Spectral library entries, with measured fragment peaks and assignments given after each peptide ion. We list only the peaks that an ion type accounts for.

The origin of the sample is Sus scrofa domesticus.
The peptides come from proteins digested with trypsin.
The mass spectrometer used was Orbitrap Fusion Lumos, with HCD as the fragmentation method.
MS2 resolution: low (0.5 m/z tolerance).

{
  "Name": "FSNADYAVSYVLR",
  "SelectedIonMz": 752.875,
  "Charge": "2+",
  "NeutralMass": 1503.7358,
  "peak_list": [[136.2,46,"imm Y"],[207.2,28,"a2"],[217.1,26,"b2-H2O"],[270.1,26,"y2-H2O"],[349.2,28,"b3"],[387.3,25,"y3"],[517.2,32,"b5-H2O"],[535.2,41,"b5"],[637.2,100,"y5"],[638.3,31,"y5 iso1"],[736.4,26,"y6"],[807.3,96,"y7"],[808.4,25,"y7 iso1"],[970.4,80,"y8"],[971.4,51,"y8 iso1"],[1085.4,70,"y9"],[1086.4,51,"y9 iso1"],[1156.7,43,"y10"]]
}
Chance of being right: 99%

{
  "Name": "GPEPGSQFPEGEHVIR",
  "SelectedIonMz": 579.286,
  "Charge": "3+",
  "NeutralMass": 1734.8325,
  "peak_list": [[155.1,19,"b2"],[256.1,7,"a3"],[284.1,18,"b3"],[370.2,6,"y3-NH3"],[468.8,14,"y8++"],[485.2,51,"y13+++"],[524.3,3,"y4"],[525.2,4,"b6"],[542.4,9,"y9++ or b11++"],[573.4,5,"p-H2O+++"],[649.8,4,"y11++"],[678.5,7,"y12++"],[710.5,10,"y6"],[727.0,100,"y13++"],[791.5,4,"y14++"],[839.3,4,"y7"],[936.4,32,"y8"],[937.4,17,"y8 iso1"]]
}
Chance of being right: 99%

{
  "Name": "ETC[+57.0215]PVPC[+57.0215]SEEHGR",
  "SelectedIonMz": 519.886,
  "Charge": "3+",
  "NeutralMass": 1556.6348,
  "peak_list": [[185.2,7,"y3++"],[213.1,8,"b2-H2O"],[369.2,7,"y3"],[373.1,18,"b3-H2O"],[374.1,4,"b3-H2O iso1"],[437.6,10,"y7++"],[443.5,18,"y11+++"],[486.1,100,"y8++"],[535.7,13,"y9++"],[584.4,26,"y10++"],[627.2,4,"y5"],[664.4,10,"y11++"],[714.2,14,"y6"],[874.3,13,"y7"],[875.2,4,"y7 iso1"],[971.3,61,"y8"],[972.3,34,"y8 iso1"]]
}
Chance of being right: 99%

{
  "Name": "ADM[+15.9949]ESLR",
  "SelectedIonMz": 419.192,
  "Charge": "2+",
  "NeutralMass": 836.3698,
  "peak_list": [[159.1,29,"a2"],[169.2,6,"b2-H2O"],[175.1,19,"y1"],[187.1,32,"b2"],[270.2,6,"y2-H2O"],[288.2,13,"y2"],[326.2,27,"y5++"],[334.0,25,"b3"],[375.2,60,"y3"],[376.2,11,"y3 iso1"],[383.6,9,"y6++"],[486.2,18,"y4-H2O"],[504.2,100,"y4"],[505.2,22,"y4 iso1"],[651.2,46,"y5"],[652.3,8,"y5 iso1"]]
}
Chance of being right: 99%

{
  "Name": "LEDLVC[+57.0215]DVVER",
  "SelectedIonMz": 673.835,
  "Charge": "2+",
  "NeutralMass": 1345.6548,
  "peak_list": [[175.2,9,"y1"],[215.2,36,"a2"],[243.2,34,"b2"],[358.1,66,"b3"],[359.2,11,"b3 iso1"],[403.1,11,"y3"],[443.2,18,"a4"],[471.2,22,"b4"],[542.3,10,"a5"],[617.3,18,"y5"],[665.1,10,"p-H2O++"],[777.3,100,"y6"],[778.3,45,"y6 iso1"],[858.4,30,"y7-H2O"],[876.3,79,"y7"],[877.4,30,"y7 iso1"],[989.4,24,"y8"],[990.2,12,"y8 iso1"],[1104.4,56,"y9"],[1105.4,37,"y9 iso1"]]
}
Chance of being right: 99%